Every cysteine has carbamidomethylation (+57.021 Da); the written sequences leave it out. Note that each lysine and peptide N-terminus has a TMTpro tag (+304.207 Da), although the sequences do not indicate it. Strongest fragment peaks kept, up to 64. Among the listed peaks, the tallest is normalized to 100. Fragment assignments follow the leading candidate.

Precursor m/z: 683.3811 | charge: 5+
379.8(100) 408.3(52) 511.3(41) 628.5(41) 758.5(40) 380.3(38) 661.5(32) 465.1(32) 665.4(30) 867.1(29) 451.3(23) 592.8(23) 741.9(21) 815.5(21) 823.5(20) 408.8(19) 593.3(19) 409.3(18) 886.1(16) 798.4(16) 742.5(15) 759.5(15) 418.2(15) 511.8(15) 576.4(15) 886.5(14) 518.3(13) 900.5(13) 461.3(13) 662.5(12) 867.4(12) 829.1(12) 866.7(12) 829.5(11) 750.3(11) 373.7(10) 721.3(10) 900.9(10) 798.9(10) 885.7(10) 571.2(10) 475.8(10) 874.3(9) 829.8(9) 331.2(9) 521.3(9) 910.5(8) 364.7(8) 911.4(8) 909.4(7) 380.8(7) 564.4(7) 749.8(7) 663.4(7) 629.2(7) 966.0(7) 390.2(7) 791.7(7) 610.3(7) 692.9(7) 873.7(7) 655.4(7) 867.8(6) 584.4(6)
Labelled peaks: 331.2 [y3 2+], 379.8 [y4 2+], 390.2 [a1], 408.3 [y5 2+], 451.3 [y1], 465.1 [y6 2+], 511.3 [b8 2+], 521.3 [y7 2+], 564.4 [y2], 576.4 [b3], 628.5 [y9 2+ or b10 2+], 661.5 [y3], 662.5 [y3 isotope], 741.9 [y11 2+], 758.5 [y4], 759.5 [y4 isotope], 815.5 [y5], 823.5 [b14 2+], 900.5 [b16-H2O 2+], 909.4 [b16 2+], 966.0 [b17 2+]
Candidate: LSASTADAYADAGFTAIVQDVILGPPLK
ID confidence: very strong
Lower-ranked matches: none close
PTMs: only the fixed ones; Theoretical neutral mass: 3411.8787 Da; Precursor error: -2.8 ppm; Bonds covered: 12 of 27; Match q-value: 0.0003; Residues whose order the peaks leave open: L1-A3, S4-A8, Y9-F14, T15-A16, V18-V21

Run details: Sample organism: Streptomyces formicae. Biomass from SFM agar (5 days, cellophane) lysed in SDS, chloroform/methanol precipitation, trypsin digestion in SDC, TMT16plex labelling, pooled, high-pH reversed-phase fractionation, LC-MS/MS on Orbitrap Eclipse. Recorded for this sample: material: whole-cell biomass; medium: SFM agar; time: 5 days growth. The peptides result from digestion with trypsin. The fragmentation method was CID, and the measurements were made on Orbitrap Eclipse. Fragment m/z values are accurate only to about 0.5.